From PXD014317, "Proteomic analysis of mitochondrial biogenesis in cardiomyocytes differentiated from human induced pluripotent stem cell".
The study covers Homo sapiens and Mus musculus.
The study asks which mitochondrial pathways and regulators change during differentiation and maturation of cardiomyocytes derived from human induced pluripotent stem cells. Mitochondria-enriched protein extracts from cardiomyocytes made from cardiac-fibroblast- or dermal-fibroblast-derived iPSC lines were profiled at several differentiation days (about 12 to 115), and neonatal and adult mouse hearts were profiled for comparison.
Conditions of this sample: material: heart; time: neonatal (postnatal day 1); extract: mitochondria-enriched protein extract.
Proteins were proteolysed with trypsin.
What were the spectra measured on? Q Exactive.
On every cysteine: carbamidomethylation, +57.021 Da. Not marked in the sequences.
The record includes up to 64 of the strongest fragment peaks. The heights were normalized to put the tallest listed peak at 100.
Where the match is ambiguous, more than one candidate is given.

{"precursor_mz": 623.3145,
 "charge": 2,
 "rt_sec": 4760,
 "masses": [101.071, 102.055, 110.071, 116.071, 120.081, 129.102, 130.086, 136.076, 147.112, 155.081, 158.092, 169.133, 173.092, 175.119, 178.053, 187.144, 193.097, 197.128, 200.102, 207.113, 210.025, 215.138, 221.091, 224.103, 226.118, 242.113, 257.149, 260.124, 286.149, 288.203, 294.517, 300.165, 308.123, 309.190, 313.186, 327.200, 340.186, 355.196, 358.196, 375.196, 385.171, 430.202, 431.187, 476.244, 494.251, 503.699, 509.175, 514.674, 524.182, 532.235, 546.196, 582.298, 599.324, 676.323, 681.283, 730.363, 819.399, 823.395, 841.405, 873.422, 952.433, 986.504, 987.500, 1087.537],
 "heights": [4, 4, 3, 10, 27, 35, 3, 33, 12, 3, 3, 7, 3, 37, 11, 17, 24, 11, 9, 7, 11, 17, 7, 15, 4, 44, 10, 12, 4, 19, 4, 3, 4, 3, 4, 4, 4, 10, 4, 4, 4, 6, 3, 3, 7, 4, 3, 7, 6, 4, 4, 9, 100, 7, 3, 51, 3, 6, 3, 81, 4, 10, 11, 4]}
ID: ASTIE[Methyl]MPQQAR
Est. probability: 90%
Mods: methylation on E5
Calculated mass: 1244.6183 Da
Mass error: -3.1 ppm
Matched intensity: 57%
Peak annotations:
ion	m/z
y_1	175.119
y_5	599.324
y_5²⁺	300.165
y_6	730.363
y_7	873.422
y_8	986.504
b_3	260.124
y_1-NH3	158.092
y_5-NH3	582.298
b_3-H2O	242.113
b_4-H2O	355.196
int. TI-CO	187.144
int. TI-H2O	197.128
int. QA	200.102
int. TI	215.138
int. PQ	226.118
int. IE[Methyl]	257.149
int. TIE[Methyl]-H2O	340.186
int. TIE[Methyl]	358.196
Q immonium	101.071
y_8 isotope	987.500